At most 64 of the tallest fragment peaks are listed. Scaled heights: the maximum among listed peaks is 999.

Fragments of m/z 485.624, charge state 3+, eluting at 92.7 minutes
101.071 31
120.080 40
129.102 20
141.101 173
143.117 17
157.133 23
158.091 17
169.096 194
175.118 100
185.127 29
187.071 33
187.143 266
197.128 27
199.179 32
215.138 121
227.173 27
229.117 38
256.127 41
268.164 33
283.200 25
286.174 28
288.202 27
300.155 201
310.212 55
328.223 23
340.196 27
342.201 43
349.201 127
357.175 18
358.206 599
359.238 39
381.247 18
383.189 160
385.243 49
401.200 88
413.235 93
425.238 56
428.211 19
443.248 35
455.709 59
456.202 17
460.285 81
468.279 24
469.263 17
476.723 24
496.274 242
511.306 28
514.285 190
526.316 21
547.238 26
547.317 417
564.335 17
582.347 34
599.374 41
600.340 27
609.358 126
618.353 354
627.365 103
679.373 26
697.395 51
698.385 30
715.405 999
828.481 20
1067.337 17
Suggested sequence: TLLDALIPASTALR
Assignment confidence: secure, 99%
PTMs: none
Elemental formula: C65H115N17O20
Monoisotopic mass: 1453.8504 Da
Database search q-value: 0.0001
Stretches of unproven order: T1-L2
Peak identities: 141.101 = int(PA-CO); 157.133 = int(AL-CO); 158.091 = y1-NH3; 169.096 = int(PA); 175.118 = y1; 185.127 = int(AL); 187.071 = int(DA); 187.143 = a2; 197.128 = b2-H2O; 199.179 = int(LL-CO); 215.138 = b2; 227.173 = int(LL); 229.117 = int(LD); 256.127 = int(PAS); 268.164 = int(TAL-H2O); 286.174 = int(TAL); 288.202 = y2; 300.155 = int(LDA); 310.212 = b3-H2O; 328.223 = b3; 342.201 = int(LLD); 349.201 = y7-H2O²⁺; 357.175 = int(PAST); 358.206 = y7²⁺; 359.238 = y3; 413.235 = int(LLDA); 425.238 = b4-H2O; 428.211 = int(PASTA); 443.248 = b4; 460.285 = y4; 496.274 = b5-H2O; 514.285 = b5; 547.317 = y5; 599.374 = a6; 600.340 = y6-H2O; 609.358 = b6-H2O; 618.353 = y6; 627.365 = b6; 697.395 = y7-H2O; 698.385 = y7-NH3; 715.405 = y7; 828.481 = y8

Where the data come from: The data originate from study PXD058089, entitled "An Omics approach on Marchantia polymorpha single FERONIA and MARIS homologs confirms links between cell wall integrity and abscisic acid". The sample analysed here came from Marchantia polymorpha. Conditions of this sample: run type: fraction series; material: thallus with rhizoids; pooled conditions: Tak-1, Tak-2, Mpfer-1, Mpmri-1; extract: strong cation exchange fractionation; fraction: SCX fraction 7. The digesting enzyme was trypsin. MS instrument: Q Exactive Plus | fragmentation: HCD.